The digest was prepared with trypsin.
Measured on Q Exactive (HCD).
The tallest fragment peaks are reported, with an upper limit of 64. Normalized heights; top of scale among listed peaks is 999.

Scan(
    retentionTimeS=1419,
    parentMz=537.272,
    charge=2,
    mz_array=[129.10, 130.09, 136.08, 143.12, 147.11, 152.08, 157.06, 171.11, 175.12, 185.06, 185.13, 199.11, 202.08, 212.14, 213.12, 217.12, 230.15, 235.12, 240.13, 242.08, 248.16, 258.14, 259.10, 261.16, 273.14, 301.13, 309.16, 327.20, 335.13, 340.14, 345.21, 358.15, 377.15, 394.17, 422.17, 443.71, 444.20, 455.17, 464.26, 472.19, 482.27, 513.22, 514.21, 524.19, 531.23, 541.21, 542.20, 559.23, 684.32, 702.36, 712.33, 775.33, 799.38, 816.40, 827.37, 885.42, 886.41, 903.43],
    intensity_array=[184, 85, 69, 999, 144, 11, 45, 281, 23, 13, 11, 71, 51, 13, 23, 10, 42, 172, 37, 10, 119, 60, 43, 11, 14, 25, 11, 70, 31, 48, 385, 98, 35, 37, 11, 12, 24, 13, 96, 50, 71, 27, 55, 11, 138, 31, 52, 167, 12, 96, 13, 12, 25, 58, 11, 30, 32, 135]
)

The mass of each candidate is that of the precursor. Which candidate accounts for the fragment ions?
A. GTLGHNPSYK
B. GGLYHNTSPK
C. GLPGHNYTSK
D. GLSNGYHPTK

Answer: D (GLSNGYHPTK).

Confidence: 0.99
Annotated peaks:
143.12 a2
345.21 y3
171.11 b2
129.10 y1-H2O
235.12 internal HP
147.11 y1
903.43 y8
248.16 y2
358.15 internal GYH
702.36 y6
464.26 y4-H2O
130.09 y1-NH3
199.11 internal PT
482.27 y4
327.20 y3-H2O
136.08 immonium Y
258.14 b3
816.40 y7
202.08 internal SN
472.19 internal NGYH
259.10 internal SNG
230.15 a3
240.13 b3-H2O
886.41 y8-NH3
335.13 internal NGY
885.42 y8-H2O
799.38 y7-NH3
301.13 internal YH
273.14 internal YH-CO
443.71 y8-NH3++
422.17 internal SNGY